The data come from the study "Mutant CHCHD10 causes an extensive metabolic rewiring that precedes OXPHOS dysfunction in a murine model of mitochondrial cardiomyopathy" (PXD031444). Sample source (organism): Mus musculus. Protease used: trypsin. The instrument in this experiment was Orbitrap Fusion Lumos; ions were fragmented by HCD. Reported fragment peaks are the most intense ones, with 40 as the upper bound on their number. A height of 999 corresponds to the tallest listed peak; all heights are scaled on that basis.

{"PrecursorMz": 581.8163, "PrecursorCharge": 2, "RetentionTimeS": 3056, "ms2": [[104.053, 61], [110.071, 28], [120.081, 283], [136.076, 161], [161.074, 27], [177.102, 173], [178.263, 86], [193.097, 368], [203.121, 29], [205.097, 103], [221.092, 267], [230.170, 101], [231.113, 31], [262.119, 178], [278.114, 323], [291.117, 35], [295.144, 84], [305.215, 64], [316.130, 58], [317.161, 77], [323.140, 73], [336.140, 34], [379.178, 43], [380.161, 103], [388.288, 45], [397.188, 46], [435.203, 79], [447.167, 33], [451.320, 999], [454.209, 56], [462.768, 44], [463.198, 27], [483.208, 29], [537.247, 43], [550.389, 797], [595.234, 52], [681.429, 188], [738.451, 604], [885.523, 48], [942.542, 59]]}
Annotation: y1 +K(tmtpro) at 451.320 | y2 +V at 550.389 | y3 +M at 681.429 | y4 +G at 738.451 | y5 +F at 885.523 | y6 +G at 942.542 | b2 +GY at 221.092 | b3 +G at 278.114 | b6-18 at 595.234 | a2 at 193.097 | internal GF-28 at 177.102 | internal GF at 205.097 | internal GFG at 262.119 | internal FGM at 336.140 | internal FGMV at 435.203 | immonium M at 104.053 | immonium F at 120.081 | immonium Y at 136.076 | cleaved tag at 305.215
Best match: GYGFGMVK(tmtpro)
Reliability: near certain
Lower-ranked matches: none
PTMs: a TMTpro tag on K8 | Formula: C48[13C]7H84N10[15N]2O13S | Calculated monoisotopic mass: 1161.6177 Da | Backbone bonds with an ion: 6 of 7 | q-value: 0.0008 | Source protein: Non-selective voltage-gated ion channel VDAC3 (Vdac3, Q60931) | Organism: Mus musculus | Precursor neutral mass: 1161.618 Da